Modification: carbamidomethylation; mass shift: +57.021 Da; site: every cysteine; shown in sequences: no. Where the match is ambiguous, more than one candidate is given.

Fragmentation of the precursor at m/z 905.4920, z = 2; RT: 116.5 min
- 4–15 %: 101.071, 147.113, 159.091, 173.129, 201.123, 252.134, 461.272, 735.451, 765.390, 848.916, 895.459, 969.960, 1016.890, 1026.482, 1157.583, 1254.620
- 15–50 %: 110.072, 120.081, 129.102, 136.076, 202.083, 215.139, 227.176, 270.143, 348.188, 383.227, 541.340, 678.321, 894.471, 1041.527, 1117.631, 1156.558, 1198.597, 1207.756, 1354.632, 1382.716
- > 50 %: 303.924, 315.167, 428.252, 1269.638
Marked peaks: y1 +K (147.113); y3 +NS (348.188); y4 +L (461.272); y8 (894.471); y9 +F (1041.527); y10 +D (1156.558); y11 +L (1269.638); y12 +I (1382.716); b2 +SN (202.083); b3 +L (315.167); b4 +L (428.252); b5 +I (541.340); y1-H2O (129.102); LL internal (227.176); immonium Q (101.071); immonium F (120.081)
Matches:
- SNLLILDFGTFQLNSK (firm)
Formula: C83H132N20O25; Calculated mass: 1808.9672 Da; Mass error: +1.2 ppm; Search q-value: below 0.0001; From protein: Intermembrane lipid transfer protein VPS13C (Vps13c, Q8BX70); Organism: Mus musculus; Residues whose order the peaks leave open: S1-N2, G9-Q12, N14-S15

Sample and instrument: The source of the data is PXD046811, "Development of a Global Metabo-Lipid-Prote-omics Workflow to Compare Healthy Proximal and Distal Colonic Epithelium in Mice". Organism of origin: Mus musculus. The sample: genotype: wild type; health: healthy. Cleaved with trypsin. Fragment spectra were generated by HCD and measured on Q Exactive HF-X.